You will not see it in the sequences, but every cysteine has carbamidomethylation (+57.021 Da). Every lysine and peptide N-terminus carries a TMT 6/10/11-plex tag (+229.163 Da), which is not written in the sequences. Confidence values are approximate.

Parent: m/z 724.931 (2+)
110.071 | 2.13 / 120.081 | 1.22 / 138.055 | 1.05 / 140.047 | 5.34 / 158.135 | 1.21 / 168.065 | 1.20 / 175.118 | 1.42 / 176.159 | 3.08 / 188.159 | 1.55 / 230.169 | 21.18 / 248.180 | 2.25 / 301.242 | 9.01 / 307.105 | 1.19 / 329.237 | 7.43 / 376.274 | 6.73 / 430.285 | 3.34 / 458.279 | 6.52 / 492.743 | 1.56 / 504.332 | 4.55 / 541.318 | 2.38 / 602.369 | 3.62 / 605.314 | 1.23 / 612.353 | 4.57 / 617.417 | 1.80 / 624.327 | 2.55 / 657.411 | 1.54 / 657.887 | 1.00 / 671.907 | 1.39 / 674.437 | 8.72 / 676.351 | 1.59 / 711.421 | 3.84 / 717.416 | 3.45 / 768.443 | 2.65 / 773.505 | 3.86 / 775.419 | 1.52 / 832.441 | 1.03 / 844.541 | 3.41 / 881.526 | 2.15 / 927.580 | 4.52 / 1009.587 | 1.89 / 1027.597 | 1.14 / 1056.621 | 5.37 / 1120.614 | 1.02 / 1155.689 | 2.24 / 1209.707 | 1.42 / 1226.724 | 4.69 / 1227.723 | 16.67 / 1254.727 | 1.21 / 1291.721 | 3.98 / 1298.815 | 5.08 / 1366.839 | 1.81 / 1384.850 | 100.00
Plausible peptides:
  VEM[Oxidation]AVGLQK | 99%
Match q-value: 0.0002; Measured neutral mass: 1447.847 Da; Stretches of unproven order: none
Interpreted peaks: 230.169 is whole tag | 301.242 is a1+ | 674.437 is y4+ | 329.237 is b1+ | 376.274 is y1+ | 458.279 is b2+ | 1056.621 is y8-CH4SO+ | 612.353 is b4-CH4SO+ | 504.332 is y2+ | 927.580 is y7-CH4SO+ | 773.505 is y5+ | 711.421 is b5-CH4SO+ | 844.541 is y6+ | 430.285 is a2+ | 768.443 is b6-CH4SO+ | 541.318 is b3-CH4SO+ | 881.526 is b7-CH4SO+ | 1009.587 is b8-CH4SO+ | 617.417 is y3+ | 676.351 is b4+ | 657.411 is y4-NH3+ | 775.419 is b5+ | 605.314 is b3+ | 832.441 is b6+ | 1120.614 is y8+

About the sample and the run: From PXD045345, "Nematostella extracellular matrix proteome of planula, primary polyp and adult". The sample is from Nematostella vectensis. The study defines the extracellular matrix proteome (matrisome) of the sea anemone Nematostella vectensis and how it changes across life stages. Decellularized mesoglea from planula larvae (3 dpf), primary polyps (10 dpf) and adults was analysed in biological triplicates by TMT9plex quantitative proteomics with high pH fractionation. Sample conditions: material: decellularized mesoglea (extracellular matrix). Protease for the digest: trypsin. Note that the instrument was Q Exactive.